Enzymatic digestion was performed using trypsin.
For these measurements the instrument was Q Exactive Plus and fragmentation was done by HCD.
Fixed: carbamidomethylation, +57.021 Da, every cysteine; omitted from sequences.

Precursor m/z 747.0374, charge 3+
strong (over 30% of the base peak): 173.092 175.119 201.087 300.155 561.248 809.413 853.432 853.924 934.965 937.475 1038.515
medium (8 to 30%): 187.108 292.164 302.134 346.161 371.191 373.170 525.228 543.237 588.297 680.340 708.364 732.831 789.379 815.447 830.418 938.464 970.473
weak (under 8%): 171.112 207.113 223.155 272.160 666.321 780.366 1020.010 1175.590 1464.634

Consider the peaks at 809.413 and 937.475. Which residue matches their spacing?
Observed difference: 128.062. Matching residue: glutamine (Q). Residue mass: 128.059.

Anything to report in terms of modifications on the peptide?
No modifications to list.

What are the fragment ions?
171.112 VA internal | 173.092 a2 | 175.119 y1 | 201.087 b2 | 272.160 a3 | 292.164 YK internal | 300.155 b3 | 371.191 b4 | 588.297 y10²⁺ | 666.321 y12-H2O²⁺ | 680.340 y18³⁺ | 708.364 y6 | 732.831 y13²⁺ | 780.366 y14-H2O²⁺ | 789.379 y14²⁺ | 809.413 y7 | 853.432 y15²⁺ | 934.965 y16²⁺ | 937.475 y8 | 970.473 y17²⁺ | 1020.010 y18²⁺ | 1038.515 y9 | 1175.590 y10

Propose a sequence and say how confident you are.
AEVAYKLDSSHTQTSFAIDR
Posterior probability: 99%
Not ruled out: none in contention